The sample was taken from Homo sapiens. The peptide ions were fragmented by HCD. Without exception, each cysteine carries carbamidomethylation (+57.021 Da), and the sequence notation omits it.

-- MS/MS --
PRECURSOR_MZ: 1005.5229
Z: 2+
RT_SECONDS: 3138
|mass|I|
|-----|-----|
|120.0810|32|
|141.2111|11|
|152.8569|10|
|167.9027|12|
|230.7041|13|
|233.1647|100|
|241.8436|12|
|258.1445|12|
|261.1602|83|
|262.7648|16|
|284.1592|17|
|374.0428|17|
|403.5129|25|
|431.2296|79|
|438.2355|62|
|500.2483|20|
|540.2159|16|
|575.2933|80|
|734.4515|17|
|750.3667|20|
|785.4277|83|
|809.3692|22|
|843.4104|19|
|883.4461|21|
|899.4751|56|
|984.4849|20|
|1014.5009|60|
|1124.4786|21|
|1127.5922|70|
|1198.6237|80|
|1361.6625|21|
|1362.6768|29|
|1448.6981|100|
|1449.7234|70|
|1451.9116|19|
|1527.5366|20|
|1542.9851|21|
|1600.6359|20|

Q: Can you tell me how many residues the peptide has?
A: The peptide has 17 residues.

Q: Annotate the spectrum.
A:
y3 +YQK: 438.2355
y4 +H: 575.2933
y6 +PL: 785.4277
y7 +N: 899.4751
y8 +D: 1014.5009
y9 +I: 1127.5922
y10 +A: 1198.6237
b2 +FI: 261.1602
y2-NH3: 258.1445
b4-H2O: 431.2296
a2: 233.1647
immonium F: 120.0810

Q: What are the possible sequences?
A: FISTLSYAIDNPLHYQK
Match probability: 99%